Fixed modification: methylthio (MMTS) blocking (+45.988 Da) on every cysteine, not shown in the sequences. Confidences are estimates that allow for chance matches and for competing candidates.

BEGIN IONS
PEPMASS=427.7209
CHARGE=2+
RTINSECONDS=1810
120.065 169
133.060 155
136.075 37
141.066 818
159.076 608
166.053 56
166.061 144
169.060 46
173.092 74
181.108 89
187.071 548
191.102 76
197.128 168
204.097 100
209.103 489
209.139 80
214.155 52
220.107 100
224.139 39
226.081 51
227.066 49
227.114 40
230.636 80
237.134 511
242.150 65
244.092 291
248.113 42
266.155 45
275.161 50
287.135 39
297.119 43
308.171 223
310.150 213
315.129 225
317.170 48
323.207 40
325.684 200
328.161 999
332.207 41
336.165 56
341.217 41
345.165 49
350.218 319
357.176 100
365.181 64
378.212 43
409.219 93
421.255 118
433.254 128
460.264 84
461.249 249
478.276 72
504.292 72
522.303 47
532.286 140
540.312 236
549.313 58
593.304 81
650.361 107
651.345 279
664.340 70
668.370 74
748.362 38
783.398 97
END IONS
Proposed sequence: ADQLVHAT
Assignment confidence: confident
PTMs: none
Chemical formula: C36H59N11O13
Monoisotopic mass: 853.4294 Da
Error: -2.5 ppm
Share of listed intensity explained: 68%
Cleavages seen: 6 of 7
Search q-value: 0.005
Peptide ends: one end was not made by the enzyme
Order not fixed by the main ion series: L4-V5
Identified fragments:
120.065	y1
159.076	a2
169.060	b2-H2O
173.092	y2-H2O
181.108	HA-CO internal
187.071	b2
191.102	y2
209.103	HA internal
209.139	VH-CO internal
214.155	QL-CO internal
237.134	VH internal
242.150	QL internal
244.092	DQ internal
287.135	a3
297.119	b3-H2O
308.171	VHA internal
310.150	y3-H2O
315.129	b3
325.684	y6-H2O++
328.161	y3
341.217	QLV internal
350.218	LVH internal
357.176	DQL internal
409.219	y4-H2O
421.255	LVHA internal
478.276	QLVH internal
522.303	y5-H2O
540.312	y5
650.361	y6-H2O
651.345	y6-NH3
664.340	b6
668.370	y6
783.398	y7

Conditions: Taxonomy: Marchantia polymorpha. The proteins underwent trypsin digestion. Mass spectrometer: Orbitrap Exploris 480. Fragmentation method: HCD.